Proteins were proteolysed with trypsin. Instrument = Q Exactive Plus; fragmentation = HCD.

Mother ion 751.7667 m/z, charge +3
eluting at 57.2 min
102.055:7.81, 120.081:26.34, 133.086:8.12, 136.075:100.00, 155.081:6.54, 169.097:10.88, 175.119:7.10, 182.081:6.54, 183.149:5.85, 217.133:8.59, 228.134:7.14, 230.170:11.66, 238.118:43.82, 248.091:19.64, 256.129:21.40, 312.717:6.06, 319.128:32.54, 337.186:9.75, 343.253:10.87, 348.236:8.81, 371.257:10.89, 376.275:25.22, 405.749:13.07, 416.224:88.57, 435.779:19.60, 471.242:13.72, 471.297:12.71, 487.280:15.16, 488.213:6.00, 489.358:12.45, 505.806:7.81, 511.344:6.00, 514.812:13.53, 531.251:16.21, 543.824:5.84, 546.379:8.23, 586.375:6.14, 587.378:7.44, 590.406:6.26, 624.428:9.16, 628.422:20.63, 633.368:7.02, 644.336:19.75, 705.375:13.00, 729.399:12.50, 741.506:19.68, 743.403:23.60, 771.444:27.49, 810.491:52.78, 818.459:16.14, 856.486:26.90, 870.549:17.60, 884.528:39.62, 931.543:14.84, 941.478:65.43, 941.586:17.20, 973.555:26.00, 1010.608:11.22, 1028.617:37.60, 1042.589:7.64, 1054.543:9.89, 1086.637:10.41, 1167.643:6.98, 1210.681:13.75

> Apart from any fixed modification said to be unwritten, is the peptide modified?
Yes. The peptide carries the following: a TMT 6/10/11-plex tag on the N-terminus.

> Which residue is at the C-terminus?
Residue: arginine (R).

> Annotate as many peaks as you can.
175.119 -> y(1) | 729.399 -> y(6) | 941.478 -> y(8) | 471.242 -> y(8)^2+ | 1167.643 -> y(10) | 343.253 -> b(1) | 511.344 -> b(3) | 624.428 -> b(4) | 810.491 -> b(6) | 973.555 -> b(7) | 1086.637 -> b(8) | 136.075 -> immonium Y | 230.170 -> intact tag

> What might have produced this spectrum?
(tmt)-LPALADYLLLPDQLQANR
ID confidence: 99%

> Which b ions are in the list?
b1, b3, b4, b6, b7 and b8.

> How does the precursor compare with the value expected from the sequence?
theoretical_mz=751.7650; error=+2.3 ppm.

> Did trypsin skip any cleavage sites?
None were missed.

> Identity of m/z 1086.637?
The signal at m/z 1086.637 corresponds to b(8), namely the first 8 residues (LPALADYL), charge 1+.